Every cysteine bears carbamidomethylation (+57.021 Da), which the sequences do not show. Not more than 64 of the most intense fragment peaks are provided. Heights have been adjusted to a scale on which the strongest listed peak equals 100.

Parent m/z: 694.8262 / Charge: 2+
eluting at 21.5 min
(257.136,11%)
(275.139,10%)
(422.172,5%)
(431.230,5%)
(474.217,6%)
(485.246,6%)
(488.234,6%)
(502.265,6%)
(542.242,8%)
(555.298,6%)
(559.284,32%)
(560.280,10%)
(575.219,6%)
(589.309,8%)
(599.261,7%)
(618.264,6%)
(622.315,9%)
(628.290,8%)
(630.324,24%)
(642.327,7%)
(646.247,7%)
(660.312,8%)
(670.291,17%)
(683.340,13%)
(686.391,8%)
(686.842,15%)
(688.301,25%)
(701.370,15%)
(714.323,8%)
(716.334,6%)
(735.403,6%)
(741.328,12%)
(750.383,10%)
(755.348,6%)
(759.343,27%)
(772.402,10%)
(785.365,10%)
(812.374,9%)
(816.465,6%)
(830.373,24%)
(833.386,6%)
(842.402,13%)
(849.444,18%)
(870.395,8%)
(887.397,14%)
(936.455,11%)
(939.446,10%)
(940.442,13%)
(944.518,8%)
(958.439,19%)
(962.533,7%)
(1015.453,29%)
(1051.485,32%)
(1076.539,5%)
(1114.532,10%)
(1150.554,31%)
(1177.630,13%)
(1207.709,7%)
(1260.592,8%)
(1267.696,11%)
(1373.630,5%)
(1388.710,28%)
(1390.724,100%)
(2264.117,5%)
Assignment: EIMDQAAAGAGVQQ
Posterior probability: 99%
Mods: none
Molecular formula: C56H93N17O22S
Calculated mass: 1387.6402 Da
Backbone bonds with an ion: 8 of 13
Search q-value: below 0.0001
Protein: Mitochondrial import inner membrane translocase subunit (AM587_10005682, W2M6H5)
Assignments: 275.14 y2 +QQ, 431.23 y4 +GV, 502.27 y5 +A, 559.28 y6 +G, 630.32 y7 +A, 701.37 y8 +A, 772.40 y9 +A, 688.30 b6, 759.34 b7 +A, 830.37 b8 +A, 887.40 b9 +G, 958.44 b10 +A, 1015.45 b11 +G, 1114.53 b12 +V, 485.25 y5-17, 599.26 b5-18, 670.29 b6-18, 741.33 b7-18, 812.37 b8-18, 940.44 b10-18, 660.31 a6

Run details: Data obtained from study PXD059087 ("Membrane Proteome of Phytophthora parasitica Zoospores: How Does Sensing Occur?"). The sample comes from Phytophthora nicotianae. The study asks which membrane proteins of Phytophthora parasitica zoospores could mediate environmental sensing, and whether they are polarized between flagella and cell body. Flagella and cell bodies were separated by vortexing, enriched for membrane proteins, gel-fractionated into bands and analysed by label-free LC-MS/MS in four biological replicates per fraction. Sample conditions: material: zoospore flagella membrane fraction; time: zoospore stage; medium: V8 liquid medium, then 2% water agar for 7 days, zoospores released in water; extract: membrane-enriched (Mem-PER), SDS-PAGE gel band in-gel tryptic digest. enzyme=trypsin. MS/MS acquired on timsTOF Pro.